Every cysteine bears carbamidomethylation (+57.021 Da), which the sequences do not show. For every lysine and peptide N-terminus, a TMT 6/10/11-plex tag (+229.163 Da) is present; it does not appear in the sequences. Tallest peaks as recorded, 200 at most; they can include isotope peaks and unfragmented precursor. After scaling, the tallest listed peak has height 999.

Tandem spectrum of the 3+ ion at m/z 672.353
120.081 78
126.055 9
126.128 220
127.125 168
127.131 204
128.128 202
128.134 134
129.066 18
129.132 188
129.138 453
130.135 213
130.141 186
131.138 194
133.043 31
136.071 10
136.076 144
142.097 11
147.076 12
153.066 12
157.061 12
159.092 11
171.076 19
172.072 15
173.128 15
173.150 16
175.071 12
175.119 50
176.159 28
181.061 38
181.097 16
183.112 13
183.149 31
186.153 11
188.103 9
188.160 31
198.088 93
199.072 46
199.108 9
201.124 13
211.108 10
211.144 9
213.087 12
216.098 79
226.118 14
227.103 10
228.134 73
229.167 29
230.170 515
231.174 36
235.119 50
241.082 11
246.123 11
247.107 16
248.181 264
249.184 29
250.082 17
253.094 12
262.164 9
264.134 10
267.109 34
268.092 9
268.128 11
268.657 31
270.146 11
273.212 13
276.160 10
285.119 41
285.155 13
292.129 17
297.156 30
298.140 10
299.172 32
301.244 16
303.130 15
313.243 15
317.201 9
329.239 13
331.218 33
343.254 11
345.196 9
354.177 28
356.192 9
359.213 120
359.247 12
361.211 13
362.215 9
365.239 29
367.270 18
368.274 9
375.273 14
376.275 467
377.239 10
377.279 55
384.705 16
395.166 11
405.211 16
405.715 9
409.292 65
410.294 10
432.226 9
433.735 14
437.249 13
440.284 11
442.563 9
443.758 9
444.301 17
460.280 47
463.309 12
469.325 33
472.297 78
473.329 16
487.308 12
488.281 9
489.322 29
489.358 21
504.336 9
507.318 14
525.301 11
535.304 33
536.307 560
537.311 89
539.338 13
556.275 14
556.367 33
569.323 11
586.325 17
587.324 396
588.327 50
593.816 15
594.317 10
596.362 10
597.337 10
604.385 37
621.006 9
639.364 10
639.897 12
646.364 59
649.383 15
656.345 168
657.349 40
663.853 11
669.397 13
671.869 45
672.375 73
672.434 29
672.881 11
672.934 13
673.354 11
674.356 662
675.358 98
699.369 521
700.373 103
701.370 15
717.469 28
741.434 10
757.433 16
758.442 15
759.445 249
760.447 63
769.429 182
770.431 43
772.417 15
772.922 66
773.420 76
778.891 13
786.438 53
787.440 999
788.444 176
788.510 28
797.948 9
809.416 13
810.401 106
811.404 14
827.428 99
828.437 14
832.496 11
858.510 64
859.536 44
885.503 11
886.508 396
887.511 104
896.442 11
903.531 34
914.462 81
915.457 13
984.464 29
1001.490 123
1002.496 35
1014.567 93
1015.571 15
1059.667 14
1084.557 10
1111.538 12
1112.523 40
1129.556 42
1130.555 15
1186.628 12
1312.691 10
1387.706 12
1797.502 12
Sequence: ELDSLVQSSQYCK (confident, 99%)
Mods: only the fixed ones
Formula: C81[13C]8H145N19[15N]2O29S
Intensity explained: 79%
From protein: Tetratricopeptide repeat protein 39A (TTC39A, Q5SRH9)
Location: 200-212
Species: Homo sapiens
Stretches of unproven order: none
Annotation:
m/z 787.440: b5
m/z 674.356: b4
m/z 536.307: y2
m/z 699.369: y3
m/z 230.170: intact tag
m/z 376.275: y1
m/z 129.138: tag reporter
m/z 587.324: b3
m/z 886.508: b6
m/z 759.445: a5
m/z 126.128: tag reporter
m/z 130.135: tag reporter
m/z 127.131: tag reporter
m/z 128.128: tag reporter
m/z 131.138: tag reporter
m/z 129.132: tag reporter
m/z 130.141: tag reporter
m/z 769.429: b5-H2O
m/z 788.444: b5 13C
m/z 656.345: b4-H2O
m/z 127.125: tag reporter
m/z 136.076: imm. Y
m/z 128.134: tag reporter
m/z 1001.490: y6
m/z 359.213: b1
m/z 810.401: y4-NH3
m/z 887.511: b6 13C
m/z 700.373: y3 13C
m/z 827.428: y4
m/z 675.358: b4 13C
m/z 198.088: int QS-H2O
m/z 1014.567: b7
m/z 537.311: y2 13C
m/z 914.462: y5
m/z 216.098: int QS
m/z 472.297: b2
m/z 228.134: int VQ
m/z 858.510: a6
m/z 760.447: a5 13C
m/z 646.364: a4
m/z 377.279: y1 13C
m/z 588.327: b3 13C
m/z 770.431: b5-H2O 13C
m/z 1129.556: y7
m/z 285.119: int QSS-H2O
m/z 1112.523: y7-NH3
m/z 657.349: b4-H2O 13C
m/z 231.174: intact tag 13C
m/z 1002.496: y6 13C
m/z 331.218: a1
m/z 133.043: imm. C(cam)
m/z 268.657: y2++
m/z 984.464: y6-NH3
m/z 444.301: a2
m/z 292.129: int QY
m/z 303.130: int QSS
m/z 1130.555: y7 13C
m/z 173.128: int SL-CO
m/z 1015.571: b7 13C
m/z 811.404: y4-NH3 13C
m/z 828.437: y4 13C
m/z 556.275: y7-H2O++
m/z 809.416: y4-H2O
m/z 915.457: y5 13C
m/z 201.124: int SL
m/z 183.112: int SL-H2O
m/z 175.071: int SS
m/z 157.061: int SS-H2O
m/z 1111.538: y7-H2O
m/z 359.247: y1-NH3
m/z 147.076: int SS-CO
m/z 896.442: y5-H2O
m/z 264.134: int QY-CO
m/z 188.103: int QS-CO

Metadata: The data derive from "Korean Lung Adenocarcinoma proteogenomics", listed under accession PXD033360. The sample was sourced from Homo sapiens. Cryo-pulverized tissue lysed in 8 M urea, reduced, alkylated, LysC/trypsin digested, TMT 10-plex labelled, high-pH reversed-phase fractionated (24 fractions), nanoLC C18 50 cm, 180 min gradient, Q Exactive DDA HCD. Sample details: material: lung tissue; clinical group: never-smoker lung adenocarcinoma without EGFR or ALK alteration; extract: tryptic peptides, high-pH reversed-phase fraction, global proteome; fraction: 17. The peptides result from digestion with trypsin. Spectra were acquired by HCD fragmentation; the instrument was Q Exactive.